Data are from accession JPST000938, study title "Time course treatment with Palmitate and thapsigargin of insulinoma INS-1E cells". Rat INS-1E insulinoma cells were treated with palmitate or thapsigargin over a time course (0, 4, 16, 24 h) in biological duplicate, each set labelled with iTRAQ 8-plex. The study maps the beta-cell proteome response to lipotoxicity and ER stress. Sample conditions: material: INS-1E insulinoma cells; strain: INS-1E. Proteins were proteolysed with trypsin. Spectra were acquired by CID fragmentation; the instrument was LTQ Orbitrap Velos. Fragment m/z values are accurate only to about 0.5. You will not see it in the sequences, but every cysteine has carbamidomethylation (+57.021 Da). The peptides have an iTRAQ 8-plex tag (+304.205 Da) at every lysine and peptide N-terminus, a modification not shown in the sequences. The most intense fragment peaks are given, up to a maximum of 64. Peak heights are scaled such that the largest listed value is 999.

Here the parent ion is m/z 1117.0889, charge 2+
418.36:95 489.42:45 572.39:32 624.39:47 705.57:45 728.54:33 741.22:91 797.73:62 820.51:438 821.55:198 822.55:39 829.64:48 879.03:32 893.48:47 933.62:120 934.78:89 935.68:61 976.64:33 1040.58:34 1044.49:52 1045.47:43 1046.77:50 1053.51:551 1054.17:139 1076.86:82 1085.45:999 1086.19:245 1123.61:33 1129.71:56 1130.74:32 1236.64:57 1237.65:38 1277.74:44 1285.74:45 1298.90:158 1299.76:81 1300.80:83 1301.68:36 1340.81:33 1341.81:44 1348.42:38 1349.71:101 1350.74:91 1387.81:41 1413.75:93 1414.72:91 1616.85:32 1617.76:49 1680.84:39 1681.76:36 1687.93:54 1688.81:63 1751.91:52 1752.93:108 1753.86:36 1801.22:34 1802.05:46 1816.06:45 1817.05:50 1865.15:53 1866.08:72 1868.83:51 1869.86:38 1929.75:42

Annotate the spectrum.
y6 624.39
y8 +PV 820.51
y9 +L 933.62
y10 +I 1046.77
y12 +FM(+15.99) 1340.81
y16 1816.06
b1 +L 418.36
b2 +A 489.42
b5 +M(+15.99)QE 893.48
b6 +F 1040.58
b8 +M(+15.99)I 1300.80
b9 +L 1413.75
y7-H2O 705.57
y8 iso1 821.55
y9 iso1 934.78
b8 iso1 1301.68
b9 iso1 1414.72
y16 iso1 1817.05

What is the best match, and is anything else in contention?
LAM(+15.99)QEFM(+15.99)ILPVGASSFR - firm, 99%

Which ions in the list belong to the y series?
y6, y8, y9, y10, y12 and y16.

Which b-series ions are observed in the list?
b1, b2, b5, b6, b8 and b9.

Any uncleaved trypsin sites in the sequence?
None.